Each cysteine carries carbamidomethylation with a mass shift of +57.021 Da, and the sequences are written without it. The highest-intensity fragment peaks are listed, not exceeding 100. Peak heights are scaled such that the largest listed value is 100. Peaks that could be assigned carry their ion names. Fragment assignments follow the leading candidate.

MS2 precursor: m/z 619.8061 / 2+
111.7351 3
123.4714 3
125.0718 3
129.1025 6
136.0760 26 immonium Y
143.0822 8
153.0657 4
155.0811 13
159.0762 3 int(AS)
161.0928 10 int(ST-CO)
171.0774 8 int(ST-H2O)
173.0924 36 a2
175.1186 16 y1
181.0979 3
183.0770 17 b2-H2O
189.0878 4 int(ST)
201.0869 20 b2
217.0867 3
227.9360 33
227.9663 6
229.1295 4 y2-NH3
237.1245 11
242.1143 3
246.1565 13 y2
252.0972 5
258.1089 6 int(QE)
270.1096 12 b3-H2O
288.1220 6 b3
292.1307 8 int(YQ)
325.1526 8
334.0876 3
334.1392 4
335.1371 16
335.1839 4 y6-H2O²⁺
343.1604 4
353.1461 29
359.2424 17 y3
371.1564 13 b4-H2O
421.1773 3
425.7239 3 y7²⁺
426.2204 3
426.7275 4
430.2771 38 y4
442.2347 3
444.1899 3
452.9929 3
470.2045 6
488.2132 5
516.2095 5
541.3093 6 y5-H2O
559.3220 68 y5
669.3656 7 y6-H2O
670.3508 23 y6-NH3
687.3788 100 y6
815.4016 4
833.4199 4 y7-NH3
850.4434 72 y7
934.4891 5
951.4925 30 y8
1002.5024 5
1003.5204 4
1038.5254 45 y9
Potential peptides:
#1 EASTYQEALAR (confidence 0.99)
Precursor error: +3.0 ppm | Explained intensity: 74% | Backbone bonds with an ion: 9 of 10 | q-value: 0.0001 | Observed mass: 1237.598 Da

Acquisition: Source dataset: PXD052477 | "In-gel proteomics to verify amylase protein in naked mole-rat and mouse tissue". The study's record names Mus musculus and Heterocephalus glaber. Sample details: extract: in-gel tryptic digest. Digestion enzyme: trypsin. The fragmentation method was HCD, and the measurements were made on Orbitrap Exploris 480.